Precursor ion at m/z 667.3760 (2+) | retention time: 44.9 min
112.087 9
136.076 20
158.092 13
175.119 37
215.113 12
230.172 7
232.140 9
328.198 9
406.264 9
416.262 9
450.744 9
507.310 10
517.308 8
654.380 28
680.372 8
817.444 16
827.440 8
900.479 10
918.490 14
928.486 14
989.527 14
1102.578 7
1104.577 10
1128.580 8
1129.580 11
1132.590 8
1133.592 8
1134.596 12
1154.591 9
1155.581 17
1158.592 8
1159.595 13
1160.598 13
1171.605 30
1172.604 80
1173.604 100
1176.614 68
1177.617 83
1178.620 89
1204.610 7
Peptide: (tmtpro)-TTFYTALGR (almost certain)
Elemental formula: C55[13C]7H97N13[15N]2O17
Monoisotopic mass: 1332.7362 Da
Mass error: +0.9 ppm
Share of listed intensity explained: 30%
Cleavages seen: 8 of 8
Protein match: Exportin-7 (XPO7, Q9UIA9)
Species: Homo sapiens
Measured neutral mass: 1332.737 Da
Residues the ladder does not order: none
What each peak is:
112.087 9 imm(R-NH3)
136.076 20 imm(Y)
158.092 13 y1-NH3
175.119 37 y1
215.113 12 y2-NH3
230.172 7 unassigned
232.140 9 y2
328.198 9 y3-NH3
406.264 9 b1
416.262 9 y4
450.744 9 unassigned
507.310 10 b2
517.308 8 y5
654.380 28 b3
680.372 8 y6
817.444 16 b4
827.440 8 y7
900.479 10 b5-H2O
918.490 14 b5
928.486 14 y8
989.527 14 b6
1102.578 7 unassigned
1104.577 10 unassigned
1128.580 8 unassigned
1129.580 11 unassigned
1132.590 8 unassigned
1133.592 8 unassigned
1134.596 12 unassigned
1154.591 9 unassigned
1155.581 17 unassigned
1158.592 8 unassigned
1159.595 13 unassigned
1160.598 13 unassigned
1171.605 30 unassigned
1172.604 80 unassigned
1173.604 100 unassigned
1176.614 68 unassigned
1177.617 83 unassigned
1178.620 89 unassigned
1204.610 7 unassigned

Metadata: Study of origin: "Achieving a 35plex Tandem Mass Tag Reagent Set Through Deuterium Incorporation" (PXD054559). The sample was obtained from Homo sapiens. Experimental condition: material: cells. Proteolysis: trypsin. Fragmented by HCD.